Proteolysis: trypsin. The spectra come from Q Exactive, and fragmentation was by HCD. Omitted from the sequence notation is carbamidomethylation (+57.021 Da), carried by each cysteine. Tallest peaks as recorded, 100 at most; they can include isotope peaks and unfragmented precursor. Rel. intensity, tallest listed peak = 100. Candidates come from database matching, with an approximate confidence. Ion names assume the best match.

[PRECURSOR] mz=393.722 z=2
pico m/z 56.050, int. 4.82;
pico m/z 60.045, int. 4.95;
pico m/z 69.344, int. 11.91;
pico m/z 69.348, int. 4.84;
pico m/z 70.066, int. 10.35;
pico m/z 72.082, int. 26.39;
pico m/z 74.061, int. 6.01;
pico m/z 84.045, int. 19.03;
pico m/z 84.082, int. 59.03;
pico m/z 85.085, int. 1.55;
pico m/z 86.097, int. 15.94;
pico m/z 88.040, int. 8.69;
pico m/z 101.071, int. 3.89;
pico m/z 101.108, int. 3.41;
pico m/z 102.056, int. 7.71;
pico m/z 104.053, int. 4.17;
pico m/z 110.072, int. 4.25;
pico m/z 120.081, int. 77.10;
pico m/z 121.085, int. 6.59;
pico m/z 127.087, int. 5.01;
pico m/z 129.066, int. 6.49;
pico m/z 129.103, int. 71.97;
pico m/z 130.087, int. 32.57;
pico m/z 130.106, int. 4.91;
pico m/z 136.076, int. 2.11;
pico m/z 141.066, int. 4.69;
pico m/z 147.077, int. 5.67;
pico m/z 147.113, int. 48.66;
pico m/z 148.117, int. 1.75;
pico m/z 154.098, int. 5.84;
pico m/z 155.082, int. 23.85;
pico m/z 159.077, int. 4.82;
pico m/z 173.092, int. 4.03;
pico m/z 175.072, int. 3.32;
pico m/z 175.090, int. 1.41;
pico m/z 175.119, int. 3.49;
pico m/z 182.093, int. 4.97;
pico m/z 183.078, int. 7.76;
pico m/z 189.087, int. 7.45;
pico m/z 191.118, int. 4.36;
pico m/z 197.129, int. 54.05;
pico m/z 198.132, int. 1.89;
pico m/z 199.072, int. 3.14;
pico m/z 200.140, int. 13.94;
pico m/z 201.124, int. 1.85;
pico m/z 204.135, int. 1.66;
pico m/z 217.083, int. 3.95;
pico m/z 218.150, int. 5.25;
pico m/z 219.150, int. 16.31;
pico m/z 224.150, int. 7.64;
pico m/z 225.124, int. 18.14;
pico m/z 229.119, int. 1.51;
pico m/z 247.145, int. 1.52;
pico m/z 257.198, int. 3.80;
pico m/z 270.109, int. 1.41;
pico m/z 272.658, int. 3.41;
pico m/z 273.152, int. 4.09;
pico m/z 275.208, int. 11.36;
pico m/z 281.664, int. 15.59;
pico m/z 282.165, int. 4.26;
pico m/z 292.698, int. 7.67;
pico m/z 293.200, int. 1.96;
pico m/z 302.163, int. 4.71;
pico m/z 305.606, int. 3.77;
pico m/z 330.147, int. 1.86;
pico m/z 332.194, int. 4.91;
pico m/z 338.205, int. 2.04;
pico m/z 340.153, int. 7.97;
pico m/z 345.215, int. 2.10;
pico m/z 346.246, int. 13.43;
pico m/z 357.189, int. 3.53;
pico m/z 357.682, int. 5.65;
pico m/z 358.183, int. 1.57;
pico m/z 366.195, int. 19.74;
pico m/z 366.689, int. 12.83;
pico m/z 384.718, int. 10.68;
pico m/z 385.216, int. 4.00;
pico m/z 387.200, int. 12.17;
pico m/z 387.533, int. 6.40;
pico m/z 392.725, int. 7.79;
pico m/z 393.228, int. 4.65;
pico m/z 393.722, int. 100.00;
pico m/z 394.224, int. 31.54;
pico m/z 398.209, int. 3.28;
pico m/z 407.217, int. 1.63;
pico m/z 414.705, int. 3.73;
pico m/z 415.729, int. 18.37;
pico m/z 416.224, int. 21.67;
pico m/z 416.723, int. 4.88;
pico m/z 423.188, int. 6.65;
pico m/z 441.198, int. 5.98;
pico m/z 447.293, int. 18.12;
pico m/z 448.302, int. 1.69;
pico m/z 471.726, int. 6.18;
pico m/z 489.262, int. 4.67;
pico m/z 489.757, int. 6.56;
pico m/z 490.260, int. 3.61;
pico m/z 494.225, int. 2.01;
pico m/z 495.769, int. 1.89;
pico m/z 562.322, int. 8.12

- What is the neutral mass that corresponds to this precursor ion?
  Subtract 1.00728 from the m/z and multiply the result by 2: 785.429 Da.

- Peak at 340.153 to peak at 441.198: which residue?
  They sit 101.045 apart, and that matches threonine (T) (residue mass 101.048).

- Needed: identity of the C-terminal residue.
  The residue is lysine (K).

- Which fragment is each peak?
  147.11 y1 | 275.21 y2 | 346.25 y3 | 447.29 y4 | 224.15 y4(2+) | 562.32 y5 | 281.66 y5(2+) | 338.21 y6(2+) | 225.12 b2 | 340.15 b3 | 441.20 b4 | 129.10 y1-H2O | 130.09 y1-NH3 | 257.20 y2-H2O | 272.66 y5-H2O(2+) | 273.15 y5-NH3(2+) | 423.19 b4-H2O | 494.23 b5-H2O | 84.05 a1 | 197.13 a2 | 384.72 parent-H2O(2+) | 393.72 parent(2+) | 74.06 immonium T | 84.08 immonium K-NH3 | 86.10 immonium L/I | 88.04 immonium D | 101.07 immonium Q | 101.11 immonium K | 85.09 immonium K-NH3 M+1 | 130.11 y1-H2O M+1 | 148.12 y1 M+1 | 198.13 a2 M+1 | 282.17 y5(2+) M+1 | 385.22 parent-H2O(2+) M+1 | 394.22 parent(2+) M+1

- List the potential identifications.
  1. [Gln->pyro-Glu]-QLDTAKK | 0.99

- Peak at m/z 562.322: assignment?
  mz=562.322; ion=y5; description=the last 5 residues (DTAKK), charge 1+

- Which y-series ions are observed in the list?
  y1, y2, y3, y4, y5 and y6.